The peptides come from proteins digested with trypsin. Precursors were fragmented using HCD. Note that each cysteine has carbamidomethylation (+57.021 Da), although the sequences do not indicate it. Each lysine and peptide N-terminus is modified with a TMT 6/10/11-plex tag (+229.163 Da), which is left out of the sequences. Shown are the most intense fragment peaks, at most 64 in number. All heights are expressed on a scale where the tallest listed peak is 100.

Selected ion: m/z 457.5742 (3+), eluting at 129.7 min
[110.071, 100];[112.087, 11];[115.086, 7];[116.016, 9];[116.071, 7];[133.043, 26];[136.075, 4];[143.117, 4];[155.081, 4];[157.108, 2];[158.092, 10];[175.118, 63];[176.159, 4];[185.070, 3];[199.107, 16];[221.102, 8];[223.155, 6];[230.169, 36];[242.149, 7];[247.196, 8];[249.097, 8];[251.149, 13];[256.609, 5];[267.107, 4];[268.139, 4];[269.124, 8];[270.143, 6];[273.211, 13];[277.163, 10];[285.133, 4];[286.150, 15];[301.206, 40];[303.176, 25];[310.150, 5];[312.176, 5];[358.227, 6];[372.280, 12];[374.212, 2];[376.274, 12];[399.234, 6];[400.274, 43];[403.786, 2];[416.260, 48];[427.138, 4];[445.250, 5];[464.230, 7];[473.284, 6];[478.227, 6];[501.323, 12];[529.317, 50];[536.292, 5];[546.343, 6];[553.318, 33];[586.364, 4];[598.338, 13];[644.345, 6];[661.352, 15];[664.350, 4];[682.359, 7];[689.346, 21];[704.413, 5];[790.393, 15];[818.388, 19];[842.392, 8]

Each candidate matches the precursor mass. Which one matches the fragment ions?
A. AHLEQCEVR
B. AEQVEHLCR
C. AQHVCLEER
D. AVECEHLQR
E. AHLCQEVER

AVECEHLQR, listed as D. The counts of b and y ions that match are 2 for A, 2 for B, 2 for C, 13 for D and 2 for E.

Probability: 99%
Peak annotations: 175.118 -> y1; 303.176 -> y2; 416.260 -> y3; 553.318 -> y4; 277.163 -> y4^2+; 682.359 -> y5; 842.392 -> y6; 301.206 -> b1; 400.274 -> b2; 529.317 -> b3; 689.346 -> b4; 818.388 -> b5; 478.227 -> b6^2+; 157.108 -> y1-H2O; 158.092 -> y1-NH3; 286.150 -> y2-NH3; 399.234 -> y3-NH3; 536.292 -> y4-NH3; 664.350 -> y5-H2O; 273.211 -> a1; 372.280 -> a2; 501.323 -> a3; 661.352 -> a4; 790.393 -> a5; 223.155 -> HL-CO internal; 242.149 -> LQ internal; 249.097 -> EH-H2O internal; 251.149 -> HL internal; 267.107 -> EH internal; 427.138 -> CEH internal; 110.071 -> imm(H); 112.087 -> imm(R-NH3); 133.043 -> imm(C(cam)); 230.169 -> tag ion